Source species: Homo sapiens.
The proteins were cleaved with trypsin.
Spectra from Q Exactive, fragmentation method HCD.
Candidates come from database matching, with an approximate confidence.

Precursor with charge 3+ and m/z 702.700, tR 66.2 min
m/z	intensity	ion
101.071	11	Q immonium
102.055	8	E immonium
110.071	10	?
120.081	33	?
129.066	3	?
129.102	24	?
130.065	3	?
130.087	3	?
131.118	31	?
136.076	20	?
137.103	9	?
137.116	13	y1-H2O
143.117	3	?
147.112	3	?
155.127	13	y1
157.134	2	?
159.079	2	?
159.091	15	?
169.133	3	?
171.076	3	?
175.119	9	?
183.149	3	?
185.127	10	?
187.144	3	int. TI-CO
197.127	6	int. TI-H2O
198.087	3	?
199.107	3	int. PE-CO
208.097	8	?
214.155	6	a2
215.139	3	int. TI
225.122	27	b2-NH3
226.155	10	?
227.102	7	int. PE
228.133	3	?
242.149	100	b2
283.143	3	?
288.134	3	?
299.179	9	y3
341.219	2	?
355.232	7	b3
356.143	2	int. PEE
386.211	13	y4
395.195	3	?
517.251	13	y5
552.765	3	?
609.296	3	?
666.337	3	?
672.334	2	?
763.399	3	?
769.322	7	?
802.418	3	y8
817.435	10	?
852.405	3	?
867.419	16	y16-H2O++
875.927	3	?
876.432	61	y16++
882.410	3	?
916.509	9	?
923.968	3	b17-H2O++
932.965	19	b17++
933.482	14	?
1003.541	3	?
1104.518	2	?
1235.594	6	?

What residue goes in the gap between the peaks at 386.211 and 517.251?
Delta = 131.040; match: methionine (M) (residue mass 131.040).

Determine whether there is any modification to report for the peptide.
Yes. What should be reported: a heavy SILAC label on R8 and a heavy SILAC label on K19.

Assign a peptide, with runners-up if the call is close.
* LQIPEEER(+10)EAVATIMSGSK(+8) (99%)